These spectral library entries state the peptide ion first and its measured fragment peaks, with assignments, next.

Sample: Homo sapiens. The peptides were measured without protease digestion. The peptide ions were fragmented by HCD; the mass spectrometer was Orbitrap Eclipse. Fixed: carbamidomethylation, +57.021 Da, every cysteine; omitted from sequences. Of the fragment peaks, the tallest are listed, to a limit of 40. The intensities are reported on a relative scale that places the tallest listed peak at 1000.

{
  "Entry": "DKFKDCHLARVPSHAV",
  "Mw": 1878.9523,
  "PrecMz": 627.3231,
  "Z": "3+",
  "data": {"129.101": 1000,"189.123": [154, "y2"],"209.093": 343,"226.117": [398, "b2-H2O"],"227.111": 106,"244.128": [250, "b2"],"276.167": 111,"326.182": [113, "y3"],"373.189": [162, "b3-H2O"],"391.197": [228, "b3"],"510.267": [164, "y5"],"549.624": 140,"550.291": 123,"555.288": 346,"555.621": 427,"558.953": 108,"564.622": 163,"588.299": 133,"588.972": 233,"594.628": 114,"623.824": [121, "y11^2+"],"624.334": 107,"637.332": 127,"681.351": [112, "y12^2+"],"681.852": [129, "y12^2+ iso1"],"686.856": 112,"710.862": 158,"711.369": 232,"720.378": 139,"745.390": [244, "y13^2+"],"760.390": 125,"768.890": [329, "b13-H2O^2+"],"769.393": [385, "b13-NH3^2+"],"777.895": [434, "b13^2+"],"818.923": [294, "y14^2+"],"836.471": [203, "y8"],"837.460": 121,"846.417": [140, "b14^2+"],"846.923": [174, "b14^2+ iso1"],"949.548": [202, "y9"]}
}
Confidence in the match: 99%